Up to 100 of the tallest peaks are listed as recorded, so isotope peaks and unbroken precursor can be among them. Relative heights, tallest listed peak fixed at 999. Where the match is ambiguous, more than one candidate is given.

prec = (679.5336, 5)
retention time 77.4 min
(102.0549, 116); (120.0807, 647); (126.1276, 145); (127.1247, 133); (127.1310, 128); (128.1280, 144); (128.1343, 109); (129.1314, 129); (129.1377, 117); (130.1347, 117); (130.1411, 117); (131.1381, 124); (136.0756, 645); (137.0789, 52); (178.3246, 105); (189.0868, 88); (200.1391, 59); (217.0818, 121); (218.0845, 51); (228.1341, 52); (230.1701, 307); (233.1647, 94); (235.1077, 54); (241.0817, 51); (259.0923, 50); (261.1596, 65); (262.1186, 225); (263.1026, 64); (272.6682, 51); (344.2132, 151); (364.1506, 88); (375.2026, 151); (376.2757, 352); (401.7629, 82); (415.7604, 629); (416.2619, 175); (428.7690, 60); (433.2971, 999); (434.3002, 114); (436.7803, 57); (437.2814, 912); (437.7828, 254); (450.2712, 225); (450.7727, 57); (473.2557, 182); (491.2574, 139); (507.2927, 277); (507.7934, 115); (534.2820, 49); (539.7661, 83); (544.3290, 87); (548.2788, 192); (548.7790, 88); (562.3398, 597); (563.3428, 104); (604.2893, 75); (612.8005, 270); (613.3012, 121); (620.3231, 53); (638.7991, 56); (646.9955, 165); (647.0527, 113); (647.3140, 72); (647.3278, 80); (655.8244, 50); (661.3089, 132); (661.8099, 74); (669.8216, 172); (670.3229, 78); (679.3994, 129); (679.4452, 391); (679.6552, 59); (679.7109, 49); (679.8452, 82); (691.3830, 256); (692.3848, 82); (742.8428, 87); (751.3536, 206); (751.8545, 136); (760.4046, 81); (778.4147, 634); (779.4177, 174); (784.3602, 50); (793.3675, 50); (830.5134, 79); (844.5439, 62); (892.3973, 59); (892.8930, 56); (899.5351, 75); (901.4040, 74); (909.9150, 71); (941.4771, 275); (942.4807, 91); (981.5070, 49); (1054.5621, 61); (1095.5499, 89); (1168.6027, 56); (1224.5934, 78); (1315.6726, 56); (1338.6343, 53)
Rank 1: [+229.1629]-NEK[+229.1629]C[+47.9847]NENYTTDFIFNLYSEEGK[+229.1629] 90%
Modified residues: a TMT 6/10/11-plex tag on the N-terminus, a TMT 6/10/11-plex tag on K3, trioxidation on C4 and a TMT 6/10/11-plex tag on K22; Calculated monoisotopic mass: 3392.6327 Da; Intensity explained: 75%; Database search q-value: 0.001; Source protein: ATP-dependent 6-phosphofructokinase, muscle type (Pfkm, P47857); Neutral mass: 3392.632 Da; Order not shown by the fragments: T9-D11, F12-I13
Peaks accounted for:
433.2971 y2
120.0807 immonium F
136.0756 immonium Y
778.4147 y5
415.7604 b3^2
562.3398 y3
376.2757 y1
230.1701 tag ion
941.4771 y6
612.8005 b6^2
691.3830 y4
262.1186 internal-FN
751.3536 b8^2
548.2788 b5^2
473.2557 b2
416.2619 b3^2 M+1
779.4177 y5 M+1
669.8216 b7^2
375.2026 internal-IFN
344.2132 b1
126.1276 reporter ion
128.1280 reporter ion
491.2574 b4^2
751.8545 b8^2 M+1
127.1247 reporter ion
661.3089 b7-NH3^2
129.1314 reporter ion
127.1310 reporter ion
131.1381 reporter ion
217.0818 internal-TD
613.3012 b6^2 M+1
129.1377 reporter ion
130.1347 reporter ion
130.1411 reporter ion
102.0549 immonium E
434.3002 y2 M+1
128.1343 reporter ion
563.3428 y3 M+1
233.1647 internal-FI-CO
942.4807 y6 M+1
1095.5499 b5
548.7790 b5^2 M+1
364.1506 internal-TDF
189.0868 internal-TD-CO
742.8428 b8-NH3^2
544.3290 y3-H2O
539.7661 b5-NH3^2
692.3848 y4 M+1
760.4046 y5-H2O
830.5134 b3
1224.5934 b6
670.3229 b7^2 M+1
604.2893 b6-NH3^2
661.8099 b7-NH3^2 M+1
901.4040 b11-NH3^2
909.9150 b11^2
261.1596 internal-FI
263.1026 internal-DF
1054.5621 y7
200.1391 internal-NL-CO
1168.6027 y8
1315.6726 y9
235.1077 internal-DF-CO
1338.6343 b7
137.0789 immonium Y M+1
228.1341 internal-NL
241.0817 internal-EE-H2O
272.6682 y3-H2O^2
259.0923 internal-EE
793.3675 b9-NH3^2
981.5070 b4

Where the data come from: The sample comes from Mus musculus. The sample: strain: C57BL/6J; material: quadriceps muscle; extract: TiO2 phosphopeptide enrichment (acetyl-lysine flow-through); sex: female; mixed groups: young, aged, aged + Corylin, pooled reference. Digestion was done with trypsin. Spectrometer: Orbitrap Fusion Lumos.